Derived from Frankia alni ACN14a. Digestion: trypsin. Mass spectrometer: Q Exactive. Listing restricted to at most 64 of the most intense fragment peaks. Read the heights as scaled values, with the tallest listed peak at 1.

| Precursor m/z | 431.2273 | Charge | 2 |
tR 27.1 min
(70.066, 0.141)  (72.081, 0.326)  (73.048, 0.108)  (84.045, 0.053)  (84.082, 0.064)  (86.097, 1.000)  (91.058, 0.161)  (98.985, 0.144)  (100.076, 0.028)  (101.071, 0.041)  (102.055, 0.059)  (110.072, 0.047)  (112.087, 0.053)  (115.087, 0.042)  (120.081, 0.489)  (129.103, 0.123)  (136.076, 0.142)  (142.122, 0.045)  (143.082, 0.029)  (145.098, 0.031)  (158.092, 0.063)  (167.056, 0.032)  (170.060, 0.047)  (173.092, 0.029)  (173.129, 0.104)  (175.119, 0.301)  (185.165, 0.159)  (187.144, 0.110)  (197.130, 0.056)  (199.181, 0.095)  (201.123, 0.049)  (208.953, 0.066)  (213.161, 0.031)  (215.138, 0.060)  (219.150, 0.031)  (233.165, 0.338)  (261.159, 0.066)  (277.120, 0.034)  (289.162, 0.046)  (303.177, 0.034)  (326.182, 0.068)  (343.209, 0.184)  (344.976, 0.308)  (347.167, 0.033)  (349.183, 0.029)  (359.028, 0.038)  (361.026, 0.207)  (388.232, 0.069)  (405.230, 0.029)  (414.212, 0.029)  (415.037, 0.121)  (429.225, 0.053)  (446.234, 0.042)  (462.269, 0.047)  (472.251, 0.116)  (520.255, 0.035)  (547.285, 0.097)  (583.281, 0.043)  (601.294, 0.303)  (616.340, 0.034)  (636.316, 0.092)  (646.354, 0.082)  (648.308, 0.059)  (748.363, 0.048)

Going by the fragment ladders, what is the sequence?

Precursor: m/z 431.2273; charge: 2+; neutral mass: 860.440 Da.

y series, reading in from the C-terminus, initial value water plus a proton (19.018):
y1 175.119: +156.101 = R
y3 343.209: +168.090 = possibly A + P (order not shown)
y4 472.251: +129.042 = E
y5 601.294: +129.043 = E
y6 748.363: +147.069 = F
From the final y ion to the whole peptide (MH+): 113.08 = L/I

Together the steps give LFEE[168.090 Da]R, with each open stretch written as its mass. Each L may be isoleucine.

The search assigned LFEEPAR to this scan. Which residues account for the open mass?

168.090 Da is PA, whose residues add up to 168.090.
Calculated mass 860.439 Da; observed 860.440 Da.

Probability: 99%
Fragment annotation: 70.07 immonium P | 84.05 immonium E-18 | 86.10 immonium L/I | 102.06 immonium E | 112.09 immonium R-17 | 120.08 immonium F | 158.09 y(1)-17 | 175.12 y(1) | 233.17 a(2) | 261.16 b(2) | 277.12 internal FE | 326.18 y(3)-17 | 343.21 y(3) | 472.25 y(4) | 583.28 y(5)-18 | 601.29 y(5) | 748.36 y(6)